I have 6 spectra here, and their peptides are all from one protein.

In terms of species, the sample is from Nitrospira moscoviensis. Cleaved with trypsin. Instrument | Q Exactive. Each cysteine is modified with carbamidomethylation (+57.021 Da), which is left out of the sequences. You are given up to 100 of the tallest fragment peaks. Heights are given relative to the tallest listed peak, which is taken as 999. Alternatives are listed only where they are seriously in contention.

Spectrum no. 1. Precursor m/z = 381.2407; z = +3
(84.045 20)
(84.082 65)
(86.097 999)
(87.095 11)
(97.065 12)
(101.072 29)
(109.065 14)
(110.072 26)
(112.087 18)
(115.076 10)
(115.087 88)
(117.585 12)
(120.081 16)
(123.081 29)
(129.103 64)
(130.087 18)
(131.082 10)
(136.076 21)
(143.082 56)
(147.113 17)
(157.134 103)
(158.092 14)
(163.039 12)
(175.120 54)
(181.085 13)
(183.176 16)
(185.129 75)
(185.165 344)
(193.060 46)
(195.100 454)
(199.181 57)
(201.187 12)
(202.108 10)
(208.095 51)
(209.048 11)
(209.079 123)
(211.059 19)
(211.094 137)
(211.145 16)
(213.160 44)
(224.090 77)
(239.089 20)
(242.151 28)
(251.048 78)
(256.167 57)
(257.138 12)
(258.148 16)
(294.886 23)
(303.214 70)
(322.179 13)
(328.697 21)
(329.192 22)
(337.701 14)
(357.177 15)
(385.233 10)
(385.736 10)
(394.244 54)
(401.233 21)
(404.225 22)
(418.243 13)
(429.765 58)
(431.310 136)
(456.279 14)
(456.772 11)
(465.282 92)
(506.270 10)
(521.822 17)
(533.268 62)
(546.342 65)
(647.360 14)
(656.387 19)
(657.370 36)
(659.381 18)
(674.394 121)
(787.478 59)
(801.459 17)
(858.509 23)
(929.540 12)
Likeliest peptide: VIAAIQDKRK [0.99]
Explained peaks:
imm L/I	86.097
a2	185.165
y3	431.310
y5	674.394
int(IA-CO)	157.134
y8(2+)	465.282
int(AA-CO)	115.087
int(IA)	185.129
y2	303.214
y4	546.342
imm K-NH3	84.082
y1-H2O	129.103
y6	787.478
y7(2+)	429.765
int(IAA)	256.167
int(AA)	143.082
y6(2+)	394.244
b2	213.160
y5-NH3	657.370
imm Q	101.072
int(IQ)	242.151
y7	858.509
y5-NH3(2+)	329.192
y5-H2O(2+)	328.697
imm Q-NH3	84.045
y5-H2O	656.387
y1-NH3	130.087
imm R-NH3	112.087
y1	147.113
y9(2+)	521.822
int(IQD)	357.177
y8-H2O(2+)	456.279
y5(2+)	337.701
y8-NH3(2+)	456.772
y6-H2O(2+) isotope	385.736
y6-H2O(2+)	385.233

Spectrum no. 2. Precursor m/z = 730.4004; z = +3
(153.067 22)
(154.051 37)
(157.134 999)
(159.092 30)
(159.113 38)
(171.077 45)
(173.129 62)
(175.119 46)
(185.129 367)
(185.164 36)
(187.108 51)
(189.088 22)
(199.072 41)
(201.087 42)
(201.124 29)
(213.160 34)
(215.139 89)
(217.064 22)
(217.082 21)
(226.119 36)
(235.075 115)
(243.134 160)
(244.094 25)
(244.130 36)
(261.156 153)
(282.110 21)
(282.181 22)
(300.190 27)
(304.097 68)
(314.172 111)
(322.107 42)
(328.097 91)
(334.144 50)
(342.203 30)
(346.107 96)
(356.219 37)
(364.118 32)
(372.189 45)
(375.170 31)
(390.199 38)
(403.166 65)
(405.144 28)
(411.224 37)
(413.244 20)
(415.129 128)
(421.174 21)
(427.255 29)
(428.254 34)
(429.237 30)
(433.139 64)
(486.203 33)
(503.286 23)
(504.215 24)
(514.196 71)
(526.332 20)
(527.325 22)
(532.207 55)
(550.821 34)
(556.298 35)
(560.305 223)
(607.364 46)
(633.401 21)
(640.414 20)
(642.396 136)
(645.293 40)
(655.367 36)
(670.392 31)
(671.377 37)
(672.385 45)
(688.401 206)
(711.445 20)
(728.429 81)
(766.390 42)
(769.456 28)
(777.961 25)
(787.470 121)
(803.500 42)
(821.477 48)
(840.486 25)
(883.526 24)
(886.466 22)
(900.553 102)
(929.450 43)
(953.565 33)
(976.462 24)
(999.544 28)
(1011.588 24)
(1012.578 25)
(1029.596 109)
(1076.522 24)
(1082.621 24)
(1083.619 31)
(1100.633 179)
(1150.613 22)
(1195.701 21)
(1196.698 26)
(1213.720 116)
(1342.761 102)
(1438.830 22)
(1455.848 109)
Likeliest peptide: AIESM[Oxidation]SVLELAELVKGLENK [0.99]
Explained peaks:
a2	157.134
b2	185.129
y5	560.305
y6	688.401
y10	1100.633
int(IE)	243.134
y2	261.156
y7	787.470
y11	1213.720
int(SM[Oxidation])	235.075
b3	314.172
y13	1455.848
y9	1029.596
y12	1342.761
y8	900.553
int(ESM[Oxidation]-H2O)	346.107
int(IE-CO)	215.139
y13(2+)	728.429
int(SM[Oxidation]S-H2O)	304.097
int(SV)	187.108
int(M[Oxidation]SV)	334.144
y15(2+)	821.477
y11(2+)	607.364
y3-H2O	372.189
int(SM[Oxidation]S)	322.107
int(AE)	201.087
int(ES-H2O)	199.072
y3	390.199
int(SV-CO)	159.113
y6-NH3	671.377
int(LEL)	356.219
y2-NH3	244.130
int(VL-CO)	185.164
int(VL)	213.160
y10(2+)	550.821
int(KGLE)	428.254
int(ESM[Oxidation])	364.118
y6-H2O	670.392
y10-H2O isotope	1083.619
int(SVLE)	429.237
int(VLE)	342.203
int(LELA)	427.255
y7-H2O	769.456
int(SVL)	300.190
y11-NH3	1196.698
y9-NH3	1012.578
y14(2+)	777.961
int(EN)	244.094
y8-NH3	883.526
y9-H2O	1011.588
b9	976.462
y10-H2O	1082.621
y4	503.286
y13-NH3	1438.830
int(ES-CO)	189.088
int(SM[Oxidation]-H2O)	217.064
int(SVL-H2O)	282.181
int(SM[Oxidation]SV)	421.174
int(ES)	217.082
y11-H2O	1195.701
int(AELV)	413.244

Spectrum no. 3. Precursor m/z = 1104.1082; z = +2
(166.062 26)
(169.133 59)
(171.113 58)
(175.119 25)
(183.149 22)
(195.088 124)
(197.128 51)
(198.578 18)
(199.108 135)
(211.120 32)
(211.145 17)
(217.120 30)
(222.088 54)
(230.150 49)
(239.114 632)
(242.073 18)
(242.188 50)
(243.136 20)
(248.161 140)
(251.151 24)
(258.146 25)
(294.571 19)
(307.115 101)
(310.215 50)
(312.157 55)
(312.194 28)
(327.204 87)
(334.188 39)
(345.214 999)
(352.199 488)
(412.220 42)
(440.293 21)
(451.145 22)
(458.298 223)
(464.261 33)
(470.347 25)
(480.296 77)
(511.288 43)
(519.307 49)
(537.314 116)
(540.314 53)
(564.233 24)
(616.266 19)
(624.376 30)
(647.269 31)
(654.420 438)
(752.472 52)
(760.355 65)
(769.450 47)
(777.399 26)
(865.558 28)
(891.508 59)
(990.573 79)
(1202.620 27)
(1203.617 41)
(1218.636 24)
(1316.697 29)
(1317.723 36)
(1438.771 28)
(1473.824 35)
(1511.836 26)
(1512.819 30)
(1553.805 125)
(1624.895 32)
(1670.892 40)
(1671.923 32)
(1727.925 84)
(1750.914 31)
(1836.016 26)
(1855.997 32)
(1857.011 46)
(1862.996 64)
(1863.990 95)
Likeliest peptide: THLKGPTGVVIGYDDPVLPTK [0.99]
Explained peaks:
y3	345.214
b2	239.114
b3	352.199
y6	654.420
y4	458.298
y2	248.161
int(PT)	199.108
b15	1553.805
b5	537.314
b18 isotope	1863.990
y3-H2O	327.204
y17	1727.925
b10	990.573
b4	480.296
b18	1862.996
int(PV-CO)	169.133
b9	891.508
int(IG)	171.113
int(DPV)	312.157
int(PV)	197.128
int(LK)	242.188
int(PVL)	310.215
b5-H2O	519.307
y2-H2O	230.150
y7	769.450
y18 isotope	1857.011
y16	1670.892
b3-H2O	334.188
y18	1855.997
a2	211.120
y12	1316.697
b14	1438.771
int(LPT)	312.194
b15(2+)	777.399
int(TGV)	258.146
int(HL)	251.151
int(LP-CO)	183.149
int(GYDD)	451.145
y4-H2O	440.293
int(LP)	211.145

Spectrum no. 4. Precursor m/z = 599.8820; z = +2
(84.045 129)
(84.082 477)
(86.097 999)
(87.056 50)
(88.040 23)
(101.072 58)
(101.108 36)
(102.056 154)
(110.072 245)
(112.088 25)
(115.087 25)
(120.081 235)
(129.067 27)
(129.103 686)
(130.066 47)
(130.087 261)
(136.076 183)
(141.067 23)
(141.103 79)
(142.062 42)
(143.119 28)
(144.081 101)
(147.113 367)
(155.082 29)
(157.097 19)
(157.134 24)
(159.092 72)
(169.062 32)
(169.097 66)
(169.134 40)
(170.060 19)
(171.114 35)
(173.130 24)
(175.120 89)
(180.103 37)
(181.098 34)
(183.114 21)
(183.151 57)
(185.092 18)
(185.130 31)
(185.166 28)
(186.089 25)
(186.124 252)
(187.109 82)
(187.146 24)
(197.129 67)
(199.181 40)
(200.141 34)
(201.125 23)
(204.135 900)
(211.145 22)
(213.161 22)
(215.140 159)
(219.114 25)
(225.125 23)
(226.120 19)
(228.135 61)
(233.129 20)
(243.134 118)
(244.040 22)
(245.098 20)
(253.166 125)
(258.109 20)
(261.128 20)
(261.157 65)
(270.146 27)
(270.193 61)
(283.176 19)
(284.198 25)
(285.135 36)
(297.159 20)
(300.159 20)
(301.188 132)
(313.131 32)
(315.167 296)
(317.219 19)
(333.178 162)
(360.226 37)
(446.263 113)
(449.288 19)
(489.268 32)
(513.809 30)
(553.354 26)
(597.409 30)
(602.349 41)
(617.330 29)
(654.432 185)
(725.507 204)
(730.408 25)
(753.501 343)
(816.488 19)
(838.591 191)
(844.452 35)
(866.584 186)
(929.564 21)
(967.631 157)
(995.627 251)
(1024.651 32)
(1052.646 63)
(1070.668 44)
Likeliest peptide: IRITIGVLEGK [0.99]
Explained peaks:
imm L/I	86.097
y2	204.135
y1-H2O	129.103
imm K-NH3	84.082
y1	147.113
b7	753.501
y3-H2O	315.167
y1-NH3	130.087
y2-H2O	186.124
b9	995.627
a7	725.507
a8	838.591
b8	866.584
b6	654.432
y3	333.178
int(IT)	215.140
a9	967.631
imm E	102.056
imm E-H2O	84.045
b2-NH3	253.166
y4	446.263
y2-NH3	187.109
int(IT-H2O)	197.129
b10	1052.646
b2	270.193
y6	602.349
imm K	101.108
int(IG)	171.114
a10	1024.651
b5	597.409
int(VL-CO)	185.166
int(IG-CO)	143.119
imm R-NH3	112.088
int(IT-CO)	187.146
int(VL)	213.161
y9	929.564
int(GV)	157.097
y8	816.488
Probable co-eluting peptide: ELINLQEVGGK [z=2] - b2 243.134, y3 261.157, y4 360.226, y5 489.268, y6 617.330, y7 730.408, y8 844.452

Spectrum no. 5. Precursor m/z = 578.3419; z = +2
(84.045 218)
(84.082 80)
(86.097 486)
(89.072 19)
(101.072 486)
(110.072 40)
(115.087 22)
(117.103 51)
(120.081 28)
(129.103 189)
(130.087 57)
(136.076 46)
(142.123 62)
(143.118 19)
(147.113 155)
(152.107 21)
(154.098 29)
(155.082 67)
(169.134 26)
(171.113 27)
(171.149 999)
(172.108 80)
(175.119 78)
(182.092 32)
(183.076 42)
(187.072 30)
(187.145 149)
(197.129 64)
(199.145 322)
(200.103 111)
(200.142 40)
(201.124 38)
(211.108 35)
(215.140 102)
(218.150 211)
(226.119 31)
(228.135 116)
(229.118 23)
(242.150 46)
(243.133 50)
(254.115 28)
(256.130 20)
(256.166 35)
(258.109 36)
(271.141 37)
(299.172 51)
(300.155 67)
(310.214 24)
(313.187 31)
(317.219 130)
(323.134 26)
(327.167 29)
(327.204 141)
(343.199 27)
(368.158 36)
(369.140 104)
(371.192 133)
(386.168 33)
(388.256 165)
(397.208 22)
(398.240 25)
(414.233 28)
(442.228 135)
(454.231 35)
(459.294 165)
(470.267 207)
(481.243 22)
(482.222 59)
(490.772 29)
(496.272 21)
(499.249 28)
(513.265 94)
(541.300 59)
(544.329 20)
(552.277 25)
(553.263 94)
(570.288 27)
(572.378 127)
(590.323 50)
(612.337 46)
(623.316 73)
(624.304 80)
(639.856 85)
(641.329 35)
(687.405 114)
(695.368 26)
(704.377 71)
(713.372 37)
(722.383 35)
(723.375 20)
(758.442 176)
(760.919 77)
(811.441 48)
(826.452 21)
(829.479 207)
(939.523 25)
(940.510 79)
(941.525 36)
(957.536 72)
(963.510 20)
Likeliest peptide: VVQAADLAAVAK [0.99]
Explained peaks:
a2	171.149
imm L/I	86.097
imm Q	101.072
b2	199.145
imm Q-NH3	84.045
y2	218.150
y10-H2O(2+)	470.267
y9	829.479
y1-H2O	129.103
y8	758.442
y4	388.256
y5	459.294
y1	147.113
b3	327.204
int(AADL)	371.192
y3	317.219
y6	572.378
int(VQ)	228.135
y7	687.405
int(QA)	200.103
imm K-NH3	84.082
int(QA-CO)	172.108
y10-NH3	940.510
y10	957.536
int(ADL)	300.155
y1-NH3	130.087
int(VQA)	299.172
int(AAV)	242.150
y2-H2O	200.142
y2-NH3	201.124
int(QAA)	271.141
int(AAD)	258.109
int(LAA)	256.166
int(QAAD)	386.168
int(AAVA)	313.187
int(AD)	187.072
int(AV)	171.113
b4	398.240
y10-H2O	939.523
int(DL)	229.118
int(AV-CO)	143.118

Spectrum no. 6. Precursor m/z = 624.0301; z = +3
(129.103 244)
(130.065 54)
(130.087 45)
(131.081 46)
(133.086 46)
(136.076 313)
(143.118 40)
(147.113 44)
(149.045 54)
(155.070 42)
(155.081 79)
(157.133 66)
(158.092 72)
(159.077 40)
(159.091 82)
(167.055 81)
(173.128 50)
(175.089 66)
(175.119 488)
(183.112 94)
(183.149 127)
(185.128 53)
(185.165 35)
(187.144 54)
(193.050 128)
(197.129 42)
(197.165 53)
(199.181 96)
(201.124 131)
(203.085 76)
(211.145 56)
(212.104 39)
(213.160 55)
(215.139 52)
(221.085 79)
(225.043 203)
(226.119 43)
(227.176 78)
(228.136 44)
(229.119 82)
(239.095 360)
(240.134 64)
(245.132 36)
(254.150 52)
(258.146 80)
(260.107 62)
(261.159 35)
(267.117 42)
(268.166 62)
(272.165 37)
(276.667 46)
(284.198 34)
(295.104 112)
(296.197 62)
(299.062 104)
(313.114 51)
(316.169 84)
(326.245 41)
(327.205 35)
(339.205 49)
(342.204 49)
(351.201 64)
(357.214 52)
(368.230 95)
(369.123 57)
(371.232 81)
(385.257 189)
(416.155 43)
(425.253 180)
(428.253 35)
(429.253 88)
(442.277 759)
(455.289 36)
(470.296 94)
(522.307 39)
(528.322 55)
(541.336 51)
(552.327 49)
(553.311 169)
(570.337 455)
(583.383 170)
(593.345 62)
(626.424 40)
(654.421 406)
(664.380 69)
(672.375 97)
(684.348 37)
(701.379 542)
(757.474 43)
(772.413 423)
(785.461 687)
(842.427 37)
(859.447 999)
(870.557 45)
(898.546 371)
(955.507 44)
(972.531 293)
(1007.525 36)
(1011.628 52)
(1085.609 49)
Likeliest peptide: KEVLIAMLLSAMQGPIR [0.99]
Explained peaks:
y8	859.447
y4	442.277
b7	785.461
y6	701.379
y1	175.119
y5	570.337
y7	772.413
b6	654.421
b8	898.546
y9	972.531
y3	385.257
y4-NH3	425.253
b5	583.383
y5-NH3	553.311
int(LS)	201.124
int(PI-CO)	183.149
int(LI-CO)	199.181
y3-NH3	368.230
int(LS-H2O)	183.112
b4	470.296
int(LIAM)	429.253
int(IAM)	316.169
int(EV)	229.119
b2	258.146
int(GP)	155.081
int(LI)	227.176
int(AM)	203.085
y1-NH3	158.092
int(IA-CO)	157.133
int(AM-CO)	175.089
b2-H2O	240.134
int(GPI)	268.166
int(MQ)	260.107
int(PI)	211.145
int(VL)	213.160
int(IA)	185.128
b3	357.214
b9	1011.628
int(LS-CO)	173.128
int(EVL)	342.204
b3-H2O	339.205
y10	1085.609
int(SA-CO)	131.081
y9-NH3	955.507
int(VLI)	326.245
int(SA)	159.077
a6	626.424
y8-NH3	842.427
y6-NH3	684.348
int(ML)	245.132
int(EVLI)	455.289
int(VL-CO)	185.165

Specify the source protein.
Multifunctional fusion protein (rplJL, A0A0K2G9H7).

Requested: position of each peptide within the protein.
THLKGPTGVVIGYDDPVLPTK (72-92), IRITIGVLEGK (107-117), VVQAADLAAVAK (118-129), KEVLIAMLLSAMQGPIR (133-149), VIAAIQDKRK (165-174), AIESMSVLELAELVKGLENK (194-213).

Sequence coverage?
The covered part amounts to 91 of 312 residues (29%).